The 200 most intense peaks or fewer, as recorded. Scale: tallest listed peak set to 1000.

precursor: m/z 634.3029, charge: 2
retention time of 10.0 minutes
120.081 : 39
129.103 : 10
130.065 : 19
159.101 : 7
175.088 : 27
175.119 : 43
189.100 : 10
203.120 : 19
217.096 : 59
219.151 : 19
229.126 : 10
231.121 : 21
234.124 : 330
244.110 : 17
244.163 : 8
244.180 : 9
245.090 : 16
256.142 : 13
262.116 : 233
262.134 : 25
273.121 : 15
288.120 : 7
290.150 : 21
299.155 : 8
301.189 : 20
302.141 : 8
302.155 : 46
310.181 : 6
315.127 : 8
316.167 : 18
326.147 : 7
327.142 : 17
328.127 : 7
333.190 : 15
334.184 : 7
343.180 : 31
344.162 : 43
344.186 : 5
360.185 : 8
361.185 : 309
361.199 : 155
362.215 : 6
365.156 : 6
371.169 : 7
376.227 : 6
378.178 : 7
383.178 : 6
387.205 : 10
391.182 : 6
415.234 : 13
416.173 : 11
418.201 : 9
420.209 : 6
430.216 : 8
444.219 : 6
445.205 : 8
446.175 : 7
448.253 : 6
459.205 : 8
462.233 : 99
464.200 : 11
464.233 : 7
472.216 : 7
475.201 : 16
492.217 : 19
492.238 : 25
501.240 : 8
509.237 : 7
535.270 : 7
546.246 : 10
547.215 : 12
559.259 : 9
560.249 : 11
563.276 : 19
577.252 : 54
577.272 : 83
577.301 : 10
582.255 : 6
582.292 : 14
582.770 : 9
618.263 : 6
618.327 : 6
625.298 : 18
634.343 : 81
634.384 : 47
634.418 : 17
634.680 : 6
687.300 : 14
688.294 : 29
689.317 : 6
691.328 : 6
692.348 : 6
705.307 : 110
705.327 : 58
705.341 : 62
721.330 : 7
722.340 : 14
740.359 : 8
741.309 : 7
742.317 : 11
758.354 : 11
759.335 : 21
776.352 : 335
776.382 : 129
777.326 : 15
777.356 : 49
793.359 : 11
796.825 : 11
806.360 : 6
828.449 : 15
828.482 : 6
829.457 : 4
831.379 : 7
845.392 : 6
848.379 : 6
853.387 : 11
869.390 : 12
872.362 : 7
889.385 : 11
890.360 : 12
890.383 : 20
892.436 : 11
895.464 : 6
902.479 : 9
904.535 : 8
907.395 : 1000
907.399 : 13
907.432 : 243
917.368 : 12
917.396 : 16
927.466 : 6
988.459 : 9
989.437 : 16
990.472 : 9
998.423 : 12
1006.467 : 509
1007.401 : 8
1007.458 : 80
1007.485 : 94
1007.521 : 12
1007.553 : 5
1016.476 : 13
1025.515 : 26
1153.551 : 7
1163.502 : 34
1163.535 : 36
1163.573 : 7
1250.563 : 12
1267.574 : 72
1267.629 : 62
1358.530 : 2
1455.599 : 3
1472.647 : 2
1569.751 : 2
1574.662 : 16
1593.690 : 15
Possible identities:
  NFVMAQDTADR | 0.90
Elemental formula: C52H82N16O19S | Bond coverage: 10 of 10 | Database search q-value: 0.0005 | Precursor neutral mass: 1266.591 Da
Peaks accounted for:
| m/z | ion |
|---|---|
| 175.119 | y_1 |
| 290.150 | y_2 |
| 462.233 | y_4 |
| 577.252 | y_5 |
| 705.307 | y_6 |
| 776.352 | y_7 |
| 907.395 | y_8 |
| 1006.467 | y_9 |
| 1153.551 | y_10 |
| 577.272 | y_10^2 |
| 262.116 | b_2 |
| 361.185 | b_3 |
| 563.276 | b_5 |
| 691.328 | b_6 |
| 806.360 | b_7 |
| 907.399 | b_8 |
| 273.121 | y_2-NH3 |
| 444.219 | y_4-H2O |
| 445.205 | y_4-NH3 |
| 687.300 | y_6-H2O |
| 688.294 | y_6-NH3 |
| 758.354 | y_7-H2O |
| 759.335 | y_7-NH3 |
| 988.459 | y_9-H2O |
| 989.437 | y_9-NH3 |
| 244.110 | b_2-H2O |
| 245.090 | b_2-NH3 |
| 343.180 | b_3-H2O |
| 344.162 | b_3-NH3 |
| 475.201 | b_4-NH3 |
| 546.246 | b_5-NH3 |
| 889.385 | b_8-H2O |
| 890.360 | b_8-NH3 |
| 234.124 | a_2 |
| 333.190 | a_3 |
| 535.270 | a_5 |
| 1267.574 | precursor |
| 288.120 | DTA internal |
| 302.155 | VMA internal |
| 315.127 | AQD internal |
| 120.081 | F immonium |
| 344.186 | b_3-H2O M+1 |
| 777.356 | y_7 M+1 |

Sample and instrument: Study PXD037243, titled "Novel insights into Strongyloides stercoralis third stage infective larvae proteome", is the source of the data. The origin of the sample is Strongyloides stercoralis. Sample conditions: material: infective third-stage larvae (iL3); time: 3 days agar plate culture; extract: RapiGest SF in TEAB lysate, tryptic digest. Proteins were subjected to digestion with trypsin. MS used: TripleTOF 5600.